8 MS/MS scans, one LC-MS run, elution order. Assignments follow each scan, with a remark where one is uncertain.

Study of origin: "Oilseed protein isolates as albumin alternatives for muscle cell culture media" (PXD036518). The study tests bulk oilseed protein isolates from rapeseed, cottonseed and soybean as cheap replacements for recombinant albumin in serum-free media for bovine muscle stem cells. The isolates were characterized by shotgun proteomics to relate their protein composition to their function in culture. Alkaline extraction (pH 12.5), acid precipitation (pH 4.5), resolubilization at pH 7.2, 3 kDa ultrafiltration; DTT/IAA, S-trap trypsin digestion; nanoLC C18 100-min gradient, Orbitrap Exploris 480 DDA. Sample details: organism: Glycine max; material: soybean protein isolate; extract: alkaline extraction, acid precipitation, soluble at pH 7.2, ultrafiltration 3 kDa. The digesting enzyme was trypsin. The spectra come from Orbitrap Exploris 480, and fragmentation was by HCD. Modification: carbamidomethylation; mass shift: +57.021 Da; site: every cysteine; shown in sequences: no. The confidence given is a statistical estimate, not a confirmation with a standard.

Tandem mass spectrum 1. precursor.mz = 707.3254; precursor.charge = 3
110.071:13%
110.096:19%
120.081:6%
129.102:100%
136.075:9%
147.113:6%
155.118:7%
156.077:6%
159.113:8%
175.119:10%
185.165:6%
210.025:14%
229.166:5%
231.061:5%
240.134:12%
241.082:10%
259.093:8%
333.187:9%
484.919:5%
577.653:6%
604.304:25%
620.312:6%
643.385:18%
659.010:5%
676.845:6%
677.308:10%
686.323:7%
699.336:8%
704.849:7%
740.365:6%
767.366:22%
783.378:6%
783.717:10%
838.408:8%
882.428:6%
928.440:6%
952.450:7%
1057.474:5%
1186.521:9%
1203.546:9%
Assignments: 604.30 is y6 | 767.37 is y7 | 110.07 is immonium H | 677.31 is b12^2 | 175.12 is y1 | 136.08 is immonium Y | 333.19 is y3 | 838.41 is y8 | 952.45 is y9 | 231.06 is b2
Putative peptide: DDINKQHDTTNAYGVDTGR
How sure: 0.90
Share of listed intensity explained: 26%
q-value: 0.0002
Neutral mass: 2118.954 Da
Order not fixed by the main ion series: I3-T10, G14-D16, T17-G18

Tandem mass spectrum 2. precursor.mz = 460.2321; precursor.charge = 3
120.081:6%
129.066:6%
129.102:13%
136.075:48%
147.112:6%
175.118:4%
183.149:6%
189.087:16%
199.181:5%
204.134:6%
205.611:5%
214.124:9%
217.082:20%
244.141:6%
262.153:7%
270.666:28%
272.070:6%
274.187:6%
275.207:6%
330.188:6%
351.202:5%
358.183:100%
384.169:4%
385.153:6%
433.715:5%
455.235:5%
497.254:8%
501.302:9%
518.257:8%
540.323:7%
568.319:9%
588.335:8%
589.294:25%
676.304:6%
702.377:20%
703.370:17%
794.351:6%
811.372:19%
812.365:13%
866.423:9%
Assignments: 358.18 is b3 | 136.08 is immonium Y | 811.37 is y7 | 129.10 is y1-H2O | 568.32 is b5 | 540.32 is a5 | 120.08 is immonium F | 244.14 is b2 | 330.19 is a3 | 147.11 is y1 | 794.35 is y7-NH3 | 204.13 is y2 | 351.20 is y3 | 455.24 is b4
Putative peptide: SRNPIYS(-h2o)NNFGK
How sure: 0.85
Share of listed intensity explained: 48%
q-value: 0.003
Neutral mass: 1377.674 Da
Order not fixed by the main ion series: S1-R2, Y6-N9

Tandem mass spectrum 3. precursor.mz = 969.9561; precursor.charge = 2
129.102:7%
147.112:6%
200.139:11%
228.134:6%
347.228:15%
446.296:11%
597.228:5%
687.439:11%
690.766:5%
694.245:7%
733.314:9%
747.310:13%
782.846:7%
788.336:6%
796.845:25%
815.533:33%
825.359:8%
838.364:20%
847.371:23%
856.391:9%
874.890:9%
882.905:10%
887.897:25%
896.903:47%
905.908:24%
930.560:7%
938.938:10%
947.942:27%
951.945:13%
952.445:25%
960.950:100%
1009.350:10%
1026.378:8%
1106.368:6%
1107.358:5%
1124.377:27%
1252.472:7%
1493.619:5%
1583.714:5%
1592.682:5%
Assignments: 960.95 is precursor-H2O^2 | 896.90 is b17^2 | 815.53 is y8 | 1124.38 is b10 | 796.85 is b15^2 | 887.90 is b17-H2O^2 | 847.37 is b16^2 | 838.36 is b16-H2O^2 | 347.23 is y3 | 747.31 is b14^2 | 687.44 is y7 | 446.30 is y4 | 200.14 is a2 | 1009.35 is b9 | 856.39 is y16^2 | 930.56 is y9 | 1252.47 is b11 | 129.10 is y1-H2O | 694.25 is b6 | 147.11 is y1 | 788.34 is b15-NH3^2 | 1106.37 is b10-H2O | 228.13 is b2 | 1107.36 is b10-NH3 | 1592.68 is b15 | 690.77 is b13^2 | 1583.71 is y15 | 1493.62 is b14
Putative peptide: NLQGENEGEDKGAIVTVK + a calcium ion in place of two protons (+37.947 Da) (site open)
How sure: 0.90
Neutral mass: 1937.898 Da

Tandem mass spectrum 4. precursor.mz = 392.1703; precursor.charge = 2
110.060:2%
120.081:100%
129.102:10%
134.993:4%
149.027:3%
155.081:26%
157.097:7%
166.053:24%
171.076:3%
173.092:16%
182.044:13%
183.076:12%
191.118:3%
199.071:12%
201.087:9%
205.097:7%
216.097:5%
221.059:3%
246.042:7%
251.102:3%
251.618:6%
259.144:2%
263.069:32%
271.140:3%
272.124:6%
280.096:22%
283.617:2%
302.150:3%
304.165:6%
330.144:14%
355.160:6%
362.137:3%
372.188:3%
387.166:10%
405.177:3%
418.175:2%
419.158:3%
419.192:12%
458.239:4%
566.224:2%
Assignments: 120.08 is immonium F | 263.07 is y2-NH3 | 166.05 is y1 | 280.10 is y2 | 173.09 is a2 | 330.14 is b3-H2O | 183.08 is b2-H2O | 129.10 is internal GV-CO | 387.17 is b4-H2O | 201.09 is b2 | 157.10 is internal GV | 205.10 is internal FG | 304.17 is internal FGV | 216.10 is y2-CH4SO | 419.16 is y4-NH3 | 271.14 is internal GVN | 362.14 is y3-NH3 | 372.19 is y4-CH4SO | 405.18 is b4 | 418.18 is y4-H2O | 566.22 is y5-NH3
Putative peptide: EAFGVNM(ox)
How sure: 0.98
Share of listed intensity explained: 71%
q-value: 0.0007
Neutral mass: 782.326 Da
Order not fixed by the main ion series: E1-A2, F3-G4

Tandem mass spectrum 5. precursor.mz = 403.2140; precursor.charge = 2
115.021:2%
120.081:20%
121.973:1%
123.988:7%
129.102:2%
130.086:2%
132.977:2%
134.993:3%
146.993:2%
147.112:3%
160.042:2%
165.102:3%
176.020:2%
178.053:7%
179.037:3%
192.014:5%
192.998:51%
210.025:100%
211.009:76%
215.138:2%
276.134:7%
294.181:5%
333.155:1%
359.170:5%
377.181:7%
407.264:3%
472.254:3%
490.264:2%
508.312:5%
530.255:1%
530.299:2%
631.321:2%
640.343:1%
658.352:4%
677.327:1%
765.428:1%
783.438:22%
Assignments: 120.08 is immonium F | 276.13 is y2 | 377.18 is y3 | 359.17 is y3-H2O | 658.35 is y6 | 472.25 is y4-H2O | 530.30 is b5 | 490.26 is y4 | 640.34 is y6-H2O
Putative peptide: FPAITAW
How sure: 0.85
Share of listed intensity explained: 14%
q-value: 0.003
Neutral mass: 804.413 Da
Order not fixed by the main ion series: P2-A3, A6-W7

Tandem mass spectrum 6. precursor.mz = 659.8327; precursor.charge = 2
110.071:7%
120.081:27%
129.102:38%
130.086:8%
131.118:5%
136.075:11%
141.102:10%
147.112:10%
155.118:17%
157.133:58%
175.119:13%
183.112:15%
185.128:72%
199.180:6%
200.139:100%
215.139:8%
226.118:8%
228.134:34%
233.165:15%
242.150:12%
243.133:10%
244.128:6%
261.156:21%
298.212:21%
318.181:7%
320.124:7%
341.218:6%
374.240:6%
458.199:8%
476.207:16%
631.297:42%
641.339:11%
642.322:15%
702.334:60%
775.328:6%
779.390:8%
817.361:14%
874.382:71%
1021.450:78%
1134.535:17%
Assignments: 1021.45 is y9 | 185.13 is b2 | 874.38 is y8 | 702.33 is y6 | 157.13 is a2 | 631.30 is y5 | 120.08 is immonium F | 298.21 is b3 | 1134.54 is y10 | 817.36 is y7 | 175.12 is y1 | 318.18 is internal IFG | 320.12 is internal FGD
Putative peptide: AIIFGDAPNNMR
How sure: 0.99
Share of listed intensity explained: 54%
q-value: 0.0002
Neutral mass: 1317.651 Da
Order not fixed by the main ion series: A1-I2, P8-M11

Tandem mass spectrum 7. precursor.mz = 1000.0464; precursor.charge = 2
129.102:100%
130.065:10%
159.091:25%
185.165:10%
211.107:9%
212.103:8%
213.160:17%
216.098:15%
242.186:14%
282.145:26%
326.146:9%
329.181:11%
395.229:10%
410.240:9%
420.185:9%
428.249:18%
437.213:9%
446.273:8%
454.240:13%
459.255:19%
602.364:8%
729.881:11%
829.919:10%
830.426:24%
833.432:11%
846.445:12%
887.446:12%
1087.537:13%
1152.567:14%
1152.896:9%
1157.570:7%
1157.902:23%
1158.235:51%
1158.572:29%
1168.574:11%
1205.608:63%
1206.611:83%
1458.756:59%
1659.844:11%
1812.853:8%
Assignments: 129.10 is y1-H2O | 1458.76 is y14 | 459.26 is y5 | 428.25 is b4 | 213.16 is b2 | 729.88 is y14^2 | 185.17 is a2 | 410.24 is b4-H2O
Putative peptide: VISQIPSQVQELAFPGSAK
How sure: 0.60
Neutral mass: 1998.078 Da

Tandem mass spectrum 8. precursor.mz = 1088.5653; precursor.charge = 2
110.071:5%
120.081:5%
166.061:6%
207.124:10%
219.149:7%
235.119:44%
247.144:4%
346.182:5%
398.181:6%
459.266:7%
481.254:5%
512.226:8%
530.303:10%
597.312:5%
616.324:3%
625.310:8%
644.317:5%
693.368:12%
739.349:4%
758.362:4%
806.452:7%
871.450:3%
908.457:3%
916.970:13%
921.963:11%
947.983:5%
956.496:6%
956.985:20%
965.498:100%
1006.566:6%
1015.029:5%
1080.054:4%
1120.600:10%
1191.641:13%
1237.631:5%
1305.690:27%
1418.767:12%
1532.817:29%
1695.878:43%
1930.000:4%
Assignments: 965.50 is y17^2 | 235.12 is internal PH | 1695.88 is y15 | 1532.82 is y14 | 1305.69 is y12 | 956.99 is y17-NH3^2 | 916.97 is y16^2 | 1191.64 is y11 | 1418.77 is y13 | 693.37 is y6 | 1120.60 is y10 | 530.30 is y5 | 207.12 is internal PH-CO | 625.31 is internal PHYNL | 512.23 is internal PHYN | 806.45 is y7 | 219.15 is a2 | 459.27 is y4 | 398.18 is internal PHY | 1006.57 is y9 | 956.50 is y17-H2O^2 | 110.07 is immonium H | 346.18 is y3 | 1015.03 is y18^2 | 644.32 is b5 | 481.25 is b4 | 120.08 is immonium F | 247.14 is b2 | 1080.05 is precursor-NH3^2 | 1930.00 is y17 | 758.36 is b6 | 739.35 is internal PHYNLN | 908.46 is y16-NH3^2 | 616.32 is a5 | 871.45 is b7
Putative peptide: FVPHYNLNANSIIYALNGR
How sure: 0.99
Share of listed intensity explained: 94%
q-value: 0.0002
Neutral mass: 2175.116 Da
Order not fixed by the main ion series: S11-I12, N17-R19